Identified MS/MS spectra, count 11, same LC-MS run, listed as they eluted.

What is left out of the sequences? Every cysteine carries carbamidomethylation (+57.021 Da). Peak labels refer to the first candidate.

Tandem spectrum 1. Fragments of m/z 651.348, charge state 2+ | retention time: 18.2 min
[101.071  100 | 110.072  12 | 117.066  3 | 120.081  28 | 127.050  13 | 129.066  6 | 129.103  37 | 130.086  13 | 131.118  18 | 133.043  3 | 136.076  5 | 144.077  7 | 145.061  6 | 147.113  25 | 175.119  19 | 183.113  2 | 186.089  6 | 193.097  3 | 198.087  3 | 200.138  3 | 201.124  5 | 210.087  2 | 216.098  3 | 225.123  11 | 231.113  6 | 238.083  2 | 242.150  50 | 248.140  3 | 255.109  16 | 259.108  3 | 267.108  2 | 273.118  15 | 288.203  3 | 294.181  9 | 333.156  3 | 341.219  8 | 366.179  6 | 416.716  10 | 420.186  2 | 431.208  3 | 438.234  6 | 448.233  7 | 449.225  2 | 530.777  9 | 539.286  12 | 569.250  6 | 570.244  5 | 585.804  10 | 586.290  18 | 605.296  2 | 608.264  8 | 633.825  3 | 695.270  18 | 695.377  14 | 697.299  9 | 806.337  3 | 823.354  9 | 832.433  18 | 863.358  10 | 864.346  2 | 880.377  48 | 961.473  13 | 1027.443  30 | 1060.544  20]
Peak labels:
147.11 y1 +K
294.18 y2 +F
438.23 y4 +GS
539.29 y5 +T
695.38 y7 +GV
832.43 y8 +H
416.72 y8^2
961.47 y9 +E
1060.54 y10 +V
530.78 y10^2
242.15 b2 +IQ
341.22 b3 +V
129.10 y1-H2O
130.09 y1-NH3
585.80 y11-H2O^2
586.29 y11-NH3^2
225.12 b2-NH3
366.18 int VEH
101.07 imm. Q
110.07 imm. H
120.08 imm. F
Interpretation: IQVEHGVTGSFK
ID confidence: 99%
Formula: C58H92N16O18; Explained intensity: 56%

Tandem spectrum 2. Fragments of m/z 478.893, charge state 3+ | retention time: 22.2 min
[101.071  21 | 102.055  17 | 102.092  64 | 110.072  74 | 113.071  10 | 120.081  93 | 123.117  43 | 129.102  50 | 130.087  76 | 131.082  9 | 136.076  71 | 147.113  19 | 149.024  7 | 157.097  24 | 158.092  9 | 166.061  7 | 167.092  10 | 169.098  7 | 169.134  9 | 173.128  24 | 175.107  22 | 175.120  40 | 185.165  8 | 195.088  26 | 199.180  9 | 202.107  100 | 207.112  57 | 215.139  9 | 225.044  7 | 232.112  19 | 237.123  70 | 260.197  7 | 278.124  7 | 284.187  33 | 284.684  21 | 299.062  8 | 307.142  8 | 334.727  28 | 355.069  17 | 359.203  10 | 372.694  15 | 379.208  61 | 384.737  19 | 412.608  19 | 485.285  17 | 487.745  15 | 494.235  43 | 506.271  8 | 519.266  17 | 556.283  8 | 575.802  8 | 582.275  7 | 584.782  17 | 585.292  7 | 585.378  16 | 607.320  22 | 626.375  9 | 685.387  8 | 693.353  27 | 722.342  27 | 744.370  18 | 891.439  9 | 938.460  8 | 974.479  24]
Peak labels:
175.12 y1 +R
379.21 y3 +FG
494.24 y4 +D
607.32 y5 +I
744.37 y6 +H
372.69 y6^2
891.44 y7 +F
158.09 y1-NH3
974.48 y8-CH4SO
175.11 a2
110.07 imm. H
120.08 imm. F
Interpretation: TTGHM(+15.99)FHIDFGR
ID confidence: 99%
Formula: C63H91N19O18S; Explained intensity: 27%

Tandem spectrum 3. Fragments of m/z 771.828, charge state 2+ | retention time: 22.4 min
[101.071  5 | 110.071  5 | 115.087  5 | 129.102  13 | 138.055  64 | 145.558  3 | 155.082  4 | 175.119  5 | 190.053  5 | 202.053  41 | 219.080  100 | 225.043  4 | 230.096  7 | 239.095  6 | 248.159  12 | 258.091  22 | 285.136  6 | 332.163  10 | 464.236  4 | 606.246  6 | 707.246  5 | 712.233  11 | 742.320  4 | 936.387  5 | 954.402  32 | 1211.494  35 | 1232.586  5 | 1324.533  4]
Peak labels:
248.16 y2 +TK
464.24 y4 +TD
742.32 y6 +YD
954.40 y8 +PD
1211.49 y10 +PC
606.25 y10^2
219.08 b2 +AM(+15.99)
332.16 b3 +L
129.10 y1-H2O
936.39 y8-H2O
155.08 b2-CH4SO
230.10 int PC-CO
258.09 int PC
707.25 int PDYDTD
Interpretation: AM(+15.99)LPCPDYDTDTK
ID confidence: 99%
Formula: C64H99N15O25S2; Explained intensity: 61%

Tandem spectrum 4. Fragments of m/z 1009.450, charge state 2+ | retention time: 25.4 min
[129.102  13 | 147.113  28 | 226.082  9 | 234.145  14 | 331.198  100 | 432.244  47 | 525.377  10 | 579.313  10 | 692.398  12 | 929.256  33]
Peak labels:
147.11 y1 +K
234.15 y2 +S
331.20 y3 +P
432.24 y4 +T
579.31 y5 +F
692.40 y6 +L
129.10 y1-H2O
226.08 b2-H2O
Interpretation: ENNSGM(+15.99)NSM(+15.99)ETVLFTPSK
ID confidence: 90%
Formula: C82H132N22O33S2; Explained intensity: 85%

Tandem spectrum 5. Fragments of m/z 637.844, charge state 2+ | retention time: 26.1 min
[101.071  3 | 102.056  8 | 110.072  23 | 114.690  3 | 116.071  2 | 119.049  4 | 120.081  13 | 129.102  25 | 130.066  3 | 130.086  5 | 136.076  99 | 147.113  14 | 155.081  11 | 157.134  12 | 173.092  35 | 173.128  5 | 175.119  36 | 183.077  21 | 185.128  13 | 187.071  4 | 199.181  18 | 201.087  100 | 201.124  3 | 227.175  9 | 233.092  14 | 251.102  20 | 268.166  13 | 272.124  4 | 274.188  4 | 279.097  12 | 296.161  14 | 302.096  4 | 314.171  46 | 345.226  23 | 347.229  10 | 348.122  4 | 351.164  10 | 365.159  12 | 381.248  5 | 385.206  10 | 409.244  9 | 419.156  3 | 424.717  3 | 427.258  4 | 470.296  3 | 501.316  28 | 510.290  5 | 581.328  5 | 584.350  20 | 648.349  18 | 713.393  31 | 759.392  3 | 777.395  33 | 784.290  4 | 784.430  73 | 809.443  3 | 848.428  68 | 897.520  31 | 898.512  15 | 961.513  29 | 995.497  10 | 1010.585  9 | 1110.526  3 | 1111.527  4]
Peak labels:
175.12 y1 +R
274.19 y2 +V
345.23 y3 +A
501.32 y5 +GV
648.35 y6 +M(+15.99)
777.40 y7 +E
848.43 y8 +A
424.72 y8^2
961.51 y9 +L
201.09 b2 +EA
314.17 b3 +L
427.26 b4 +L
584.35 y6-CH4SO
713.39 y7-CH4SO
759.39 y7-H2O
784.43 y8-CH4SO
897.52 y9-CH4SO
183.08 b2-H2O
296.16 b3-H2O
409.24 b4-H2O
102.06 a1
173.09 a2
157.13 int AL-CO
185.13 int AL
199.18 int LL-CO
227.18 int LL
348.12 int AEM(+15.99)
Interpretation: EALLAEM(+15.99)GVAVR
ID confidence: 99%
Formula: C54H95N15O18S; Explained intensity: 64%

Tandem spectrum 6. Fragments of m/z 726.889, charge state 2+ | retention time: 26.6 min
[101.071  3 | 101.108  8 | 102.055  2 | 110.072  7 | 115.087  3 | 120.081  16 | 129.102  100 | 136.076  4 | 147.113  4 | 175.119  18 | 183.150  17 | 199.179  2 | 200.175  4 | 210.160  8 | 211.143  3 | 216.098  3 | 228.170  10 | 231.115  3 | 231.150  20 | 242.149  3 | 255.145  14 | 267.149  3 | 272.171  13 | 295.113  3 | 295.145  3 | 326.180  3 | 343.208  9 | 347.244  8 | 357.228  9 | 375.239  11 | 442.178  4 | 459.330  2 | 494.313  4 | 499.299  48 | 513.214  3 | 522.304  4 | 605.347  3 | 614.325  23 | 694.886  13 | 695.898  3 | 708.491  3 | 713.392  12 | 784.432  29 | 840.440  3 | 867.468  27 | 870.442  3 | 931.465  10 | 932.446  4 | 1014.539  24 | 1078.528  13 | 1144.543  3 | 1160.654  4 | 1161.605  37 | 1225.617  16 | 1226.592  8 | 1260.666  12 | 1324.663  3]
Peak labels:
175.12 y1 +R
272.17 y2 +P
343.21 y3 +A
499.30 y5 +GV
614.33 y6 +D
713.39 y7 +V
784.43 y8 +A
931.47 y9 +M(+15.99)
1078.53 y10 +F
1324.66 y12 +VF
228.17 b2 +KV
375.24 b3 +F
522.30 b4 +F
255.15 y2-NH3
326.18 y3-NH3
867.47 y9-CH4SO
1014.54 y10-CH4SO
1161.61 y11-CH4SO
1260.67 y12-CH4SO
210.16 b2-H2O
211.14 b2-NH3
357.23 b3-H2O
605.35 b5-CH4SO
101.11 a1
200.18 a2
347.24 a3
494.31 a4
694.89 prec-CH4SO^2
267.15 int FF-CO
295.11 int FM(+15.99)
295.15 int FF
442.18 int FFM(+15.99)
513.21 int FFM(+15.99)A
120.08 imm. F
Interpretation: KVFFM(+15.99)AVDGVAPR
ID confidence: 99%
Formula: C67H105N17O17S; Explained intensity: 65%

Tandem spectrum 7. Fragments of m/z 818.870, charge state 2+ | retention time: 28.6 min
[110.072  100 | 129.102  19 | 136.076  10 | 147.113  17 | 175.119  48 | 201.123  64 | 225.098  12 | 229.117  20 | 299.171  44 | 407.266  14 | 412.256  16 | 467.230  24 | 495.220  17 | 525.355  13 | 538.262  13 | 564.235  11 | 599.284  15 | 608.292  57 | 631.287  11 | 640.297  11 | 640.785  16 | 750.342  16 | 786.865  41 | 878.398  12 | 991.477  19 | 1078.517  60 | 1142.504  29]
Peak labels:
175.12 y1 +R
467.23 y3 +YE
538.26 y4 +A
1142.50 y9
640.30 y10^2 +H
229.12 b2 +DL
495.22 b4 +EH
750.34 y6-CH4SO
878.40 y7-CH4SO
1078.52 y9-CH4SO
608.29 y10-CH4SO^2
631.29 y10-H2O^2
564.24 b5-H2O
201.12 a2
786.87 prec-CH4SO^2
225.10 int HS
110.07 imm. H
136.08 imm. Y
Interpretation: DLEHSLQM(+15.99)EAYER
ID confidence: 99%
Formula: C68H105N19O26S; Explained intensity: 76%

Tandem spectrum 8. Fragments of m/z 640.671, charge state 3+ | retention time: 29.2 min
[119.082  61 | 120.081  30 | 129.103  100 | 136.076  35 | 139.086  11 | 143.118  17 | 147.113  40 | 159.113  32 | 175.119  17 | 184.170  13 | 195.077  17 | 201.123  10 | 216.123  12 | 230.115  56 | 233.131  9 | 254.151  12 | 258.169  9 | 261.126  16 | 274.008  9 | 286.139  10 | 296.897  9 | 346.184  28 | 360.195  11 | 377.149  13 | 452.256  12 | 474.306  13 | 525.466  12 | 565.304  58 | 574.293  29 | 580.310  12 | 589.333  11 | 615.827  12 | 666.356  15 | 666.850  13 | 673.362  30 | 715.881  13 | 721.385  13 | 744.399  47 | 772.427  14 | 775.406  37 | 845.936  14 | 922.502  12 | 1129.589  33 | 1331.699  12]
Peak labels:
175.12 y1 +R
474.31 y4 +VVT
589.33 y5 +D
775.41 y6 +W
452.26 y7^2 +K
1129.59 y9 +PE
565.30 y9^2
615.83 y10^2 +T
1331.70 y11 +T
666.36 y11^2
715.88 y12^2 +V
772.43 y13^2 +L
845.94 y14^2 +M(+15.99)
230.12 b2 +TQ
377.15 b3 +M(+15.99)
360.20 int M(+15.99)LV
Interpretation: TQM(+15.99)LVTTPEKWDVVTR
ID confidence: 99%
Formula: C84H138N22O27S; Explained intensity: 35%

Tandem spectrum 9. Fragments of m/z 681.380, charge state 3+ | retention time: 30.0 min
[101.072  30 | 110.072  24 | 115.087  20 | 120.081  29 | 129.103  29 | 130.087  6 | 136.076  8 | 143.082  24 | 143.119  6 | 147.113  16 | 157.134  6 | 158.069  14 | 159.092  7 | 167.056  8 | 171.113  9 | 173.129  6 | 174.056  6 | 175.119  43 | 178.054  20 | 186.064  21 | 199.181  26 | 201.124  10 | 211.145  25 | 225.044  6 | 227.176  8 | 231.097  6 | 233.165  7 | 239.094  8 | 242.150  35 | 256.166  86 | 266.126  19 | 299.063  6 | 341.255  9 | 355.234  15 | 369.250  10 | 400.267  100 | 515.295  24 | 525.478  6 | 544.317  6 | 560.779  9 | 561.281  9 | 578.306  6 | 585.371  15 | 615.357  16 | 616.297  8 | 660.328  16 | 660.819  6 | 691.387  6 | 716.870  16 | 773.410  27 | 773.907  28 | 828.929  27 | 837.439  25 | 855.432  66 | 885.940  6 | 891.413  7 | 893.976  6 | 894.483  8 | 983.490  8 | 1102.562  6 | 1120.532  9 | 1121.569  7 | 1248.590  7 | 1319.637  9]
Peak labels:
175.12 y1 +R
400.27 y3 +PK
515.30 y4 +D
855.43 y7 +PQD
983.49 y8 +Q
560.78 y9^2 +H
1319.64 y11 +AQ
660.33 y11^2
716.87 y12^2 +L
773.41 y13^2 +L
837.44 y14^2 +Q
893.98 y15^2 +L
143.08 b2 +AA
256.17 b3 +L
369.25 b4 +L
616.30 y10-NH3^2
828.93 y14-NH3^2
115.09 a2
341.26 a4
199.18 int LL-CO
227.18 int LL
242.15 int LQ
266.13 int QH
355.23 int LLQ
101.07 imm. Q
110.07 imm. H
561.28 y9^2 M+1
773.91 y13^2 M+1
894.48 y15^2 M+1
Interpretation: AALLQLLAQHQPQDDPKR
ID confidence: 99%
Formula: C89H148N28O27; Explained intensity: 67%

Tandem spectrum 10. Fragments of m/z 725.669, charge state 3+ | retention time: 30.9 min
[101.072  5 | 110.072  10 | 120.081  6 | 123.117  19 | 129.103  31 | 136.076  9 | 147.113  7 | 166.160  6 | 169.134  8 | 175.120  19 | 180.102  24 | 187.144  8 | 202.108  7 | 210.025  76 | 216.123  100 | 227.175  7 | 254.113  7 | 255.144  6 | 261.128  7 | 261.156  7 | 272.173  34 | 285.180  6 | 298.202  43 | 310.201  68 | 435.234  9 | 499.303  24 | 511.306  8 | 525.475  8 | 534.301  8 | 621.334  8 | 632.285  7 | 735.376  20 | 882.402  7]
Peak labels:
175.12 y1 +R
272.17 y2 +P
435.23 y3 +Y
534.30 y4 +V
621.33 y5 +S
735.38 y6 +N
255.14 y2-NH3
254.11 b3-H2O
136.08 imm. Y
Interpretation: SSPVCGSGM(+15.99)TSLLM(+15.99)NSVYPR
ID confidence: 90%
Formula: C89H147N25O32S3; Explained intensity: 20%

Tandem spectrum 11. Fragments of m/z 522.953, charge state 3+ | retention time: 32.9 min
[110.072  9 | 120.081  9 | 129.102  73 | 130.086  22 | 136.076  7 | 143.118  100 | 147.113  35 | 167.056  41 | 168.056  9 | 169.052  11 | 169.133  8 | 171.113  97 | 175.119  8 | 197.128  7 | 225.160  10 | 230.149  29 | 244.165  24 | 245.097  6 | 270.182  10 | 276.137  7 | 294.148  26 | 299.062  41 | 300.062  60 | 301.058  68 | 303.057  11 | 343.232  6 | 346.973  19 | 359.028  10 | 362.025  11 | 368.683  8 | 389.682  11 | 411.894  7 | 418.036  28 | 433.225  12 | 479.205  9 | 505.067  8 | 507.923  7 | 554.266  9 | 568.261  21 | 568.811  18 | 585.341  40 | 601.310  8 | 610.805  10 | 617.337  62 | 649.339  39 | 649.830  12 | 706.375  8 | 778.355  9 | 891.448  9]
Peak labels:
147.11 y1 +K
294.15 y2 +M(+15.99)
706.38 y6
649.34 y11^2
433.23 y11^3
171.11 b2 +GL
270.18 b3 +V
129.10 y1-H2O
130.09 y1-NH3
230.15 y2-CH4SO
276.14 y2-H2O
343.23 y3-CH4SO
617.34 y5-H2O
143.12 a2
479.21 int PPM(+15.99)H
110.07 imm. H
Interpretation: GLVPPM(+15.99)HLADILM(+15.99)K
ID confidence: 90%
Formula: C70H119N17O19S2; Explained intensity: 49%

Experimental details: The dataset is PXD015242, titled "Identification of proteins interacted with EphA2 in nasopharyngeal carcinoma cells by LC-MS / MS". organism=Homo sapiens. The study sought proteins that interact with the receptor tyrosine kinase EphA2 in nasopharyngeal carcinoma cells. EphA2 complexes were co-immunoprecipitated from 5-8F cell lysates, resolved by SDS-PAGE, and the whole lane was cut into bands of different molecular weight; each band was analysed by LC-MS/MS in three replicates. Sample details: strain: 5-8F nasopharyngeal carcinoma cell line; material: cell lysate; health: nasopharyngeal carcinoma; extract: anti-EphA2 co-immunoprecipitate, SDS-PAGE in-gel tryptic digest. Digestion protease: trypsin. The instrument was Q Exactive, and the fragmentation method was HCD.